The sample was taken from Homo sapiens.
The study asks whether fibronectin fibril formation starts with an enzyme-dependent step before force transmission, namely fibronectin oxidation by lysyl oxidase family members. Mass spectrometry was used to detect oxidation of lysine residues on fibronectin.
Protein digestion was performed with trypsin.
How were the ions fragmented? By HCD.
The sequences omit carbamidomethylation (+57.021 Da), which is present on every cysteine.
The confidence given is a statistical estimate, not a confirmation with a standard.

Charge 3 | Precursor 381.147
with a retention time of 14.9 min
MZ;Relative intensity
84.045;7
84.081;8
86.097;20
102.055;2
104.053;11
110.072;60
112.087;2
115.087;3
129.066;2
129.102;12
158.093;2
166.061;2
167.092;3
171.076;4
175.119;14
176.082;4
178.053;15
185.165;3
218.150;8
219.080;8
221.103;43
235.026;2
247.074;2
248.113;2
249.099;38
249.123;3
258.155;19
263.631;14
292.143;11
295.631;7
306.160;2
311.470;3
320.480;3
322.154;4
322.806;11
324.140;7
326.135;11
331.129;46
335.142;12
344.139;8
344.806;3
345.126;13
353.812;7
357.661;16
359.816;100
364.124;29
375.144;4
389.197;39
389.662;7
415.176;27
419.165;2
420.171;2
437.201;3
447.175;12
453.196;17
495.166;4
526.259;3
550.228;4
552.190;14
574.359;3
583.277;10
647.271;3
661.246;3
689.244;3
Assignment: (-17.03)-QHDMGHM(+15.99)MR (tentative) or (-17.03)-QHDMGHMM(+15.99)R (tentative)
The peaks do not settle the modification site.
Interpreted peaks for the first candidate: 84.045 -> a1, 104.053 -> M immonium, 110.072 -> H immonium, 112.087 -> R-NH3 immonium, 158.093 -> y1-NH3, 175.119 -> y1, 221.103 -> a2, 249.099 -> b2, 263.631 -> y4-CH4SO 2+, 292.143 -> y5-CH4SO 2+, 295.631 -> y4 2+, 306.160 -> y2, 324.140 -> y5 2+, 344.139 -> y8 3+, 345.126 -> b6 2+, 357.661 -> y6-CH4SO 2+, 359.816 -> parent-CH4SO 3+, 364.124 -> b3, 375.144 -> parent-H2O 3+, 389.197 -> y3-CH4SO, 389.662 -> y6 2+, 415.176 -> y7-CH4SO 2+, 447.175 -> y7 2+, 453.196 -> y3, 495.166 -> b4, 526.259 -> y4-CH4SO, 552.190 -> b5, 583.277 -> y5-CH4SO, 647.271 -> y5, 689.244 -> b6